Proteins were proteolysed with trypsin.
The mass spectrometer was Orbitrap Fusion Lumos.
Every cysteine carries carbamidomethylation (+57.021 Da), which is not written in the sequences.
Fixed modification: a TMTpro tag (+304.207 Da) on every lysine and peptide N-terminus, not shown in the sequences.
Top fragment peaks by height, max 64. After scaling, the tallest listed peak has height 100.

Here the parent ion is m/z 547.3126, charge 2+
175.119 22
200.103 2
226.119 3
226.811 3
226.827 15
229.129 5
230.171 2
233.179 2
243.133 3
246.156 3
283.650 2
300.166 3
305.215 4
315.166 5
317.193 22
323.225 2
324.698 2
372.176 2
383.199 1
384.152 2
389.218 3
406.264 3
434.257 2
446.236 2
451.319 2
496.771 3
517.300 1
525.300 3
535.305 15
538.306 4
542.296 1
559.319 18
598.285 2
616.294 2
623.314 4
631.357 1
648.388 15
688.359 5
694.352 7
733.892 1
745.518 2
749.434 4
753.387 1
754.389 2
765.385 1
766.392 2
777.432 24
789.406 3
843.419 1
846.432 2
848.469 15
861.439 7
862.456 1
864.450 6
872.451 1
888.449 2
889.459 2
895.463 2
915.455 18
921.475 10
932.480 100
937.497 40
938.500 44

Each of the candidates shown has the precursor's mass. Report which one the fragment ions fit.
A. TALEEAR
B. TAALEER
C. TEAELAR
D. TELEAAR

TELEAAR, choice D.

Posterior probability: 0.99
Ion assignments: 175.119 y1 | 246.156 y2 | 317.193 y3 | 446.236 y4 | 559.319 y5 | 688.359 y6 | 406.264 b1 | 535.305 b2 | 648.388 b3 | 777.432 b4 | 848.469 b5 | 229.129 y2-17 | 300.166 y3-17 | 542.296 y5-17 | 749.434 a4 | 538.306 parent-18^2+ | 372.176 ELE internal | 305.215 tag ion